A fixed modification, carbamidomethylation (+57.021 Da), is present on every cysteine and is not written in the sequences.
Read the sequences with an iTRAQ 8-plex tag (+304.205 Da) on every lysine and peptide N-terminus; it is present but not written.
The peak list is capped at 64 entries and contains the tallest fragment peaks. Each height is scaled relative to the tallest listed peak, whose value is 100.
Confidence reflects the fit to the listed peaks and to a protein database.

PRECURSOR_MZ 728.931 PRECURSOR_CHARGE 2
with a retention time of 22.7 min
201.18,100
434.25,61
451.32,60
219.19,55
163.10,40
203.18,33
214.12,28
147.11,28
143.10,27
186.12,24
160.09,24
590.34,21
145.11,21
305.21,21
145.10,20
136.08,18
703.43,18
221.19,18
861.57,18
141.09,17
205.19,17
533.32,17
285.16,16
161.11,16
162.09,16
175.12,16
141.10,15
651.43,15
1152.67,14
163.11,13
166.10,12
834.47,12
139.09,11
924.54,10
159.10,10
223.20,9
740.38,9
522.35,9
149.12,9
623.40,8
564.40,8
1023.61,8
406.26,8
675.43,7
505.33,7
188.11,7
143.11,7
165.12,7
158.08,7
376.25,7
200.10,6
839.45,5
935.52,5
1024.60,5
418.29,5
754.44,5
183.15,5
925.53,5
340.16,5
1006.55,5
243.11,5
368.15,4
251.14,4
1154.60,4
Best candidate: EVGLMTAK [secure, 99%]
Modifications: only the fixed ones
Chemical formula: C50[13C]14H113N15[15N]2O18S
Bonds covered: 7 of 7
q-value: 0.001
Protein match: Light-independent protochlorophyllide reductase subunit B (chlB, B0JGE2)
Location: 224-231
Precursor neutral mass: 1455.847 Da
Order not shown by the fragments: none
Ions assigned: y1 +K at 451.32, y2 +A at 522.35, y3 +T at 623.40, y4 +M at 754.44, y6 +GL at 924.54, y7 +V at 1023.61, b1 +E at 434.25, b2 +V at 533.32, b3 +G at 590.34, b4 +L at 703.43, b5 +M at 834.47, b6 +T at 935.52, b7 +A at 1006.55, a1 at 406.26, a2 at 505.33, a4 at 675.43, whole tag at 305.21

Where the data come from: Derived from Microcystis aeruginosa. The study asks how phosphorus limitation changes the proteome of the bloom-forming cyanobacterium Microcystis aeruginosa FACHB-905 and its microcystin production. Cultures were grown for 7 days at 5.4, 0.054 or 0 mg/L phosphorus, and biological replicates were combined in one 8-plex iTRAQ experiment. The runs are the 15 SCX fractions of that single labelled mixture. The sample: strain: FACHB-905; material: cells; medium: BG-11 with varied phosphorus; time: 7 days; mixed conditions: phosphorus 5.4 mg/L (2 replicates), 0.054 mg/L (3 replicates), 0 mg/L (3 replicates); fraction: SCX fraction 6. Protein cleavage by trypsin. MS2 spectra: HCD, acquired on Q Exactive HF.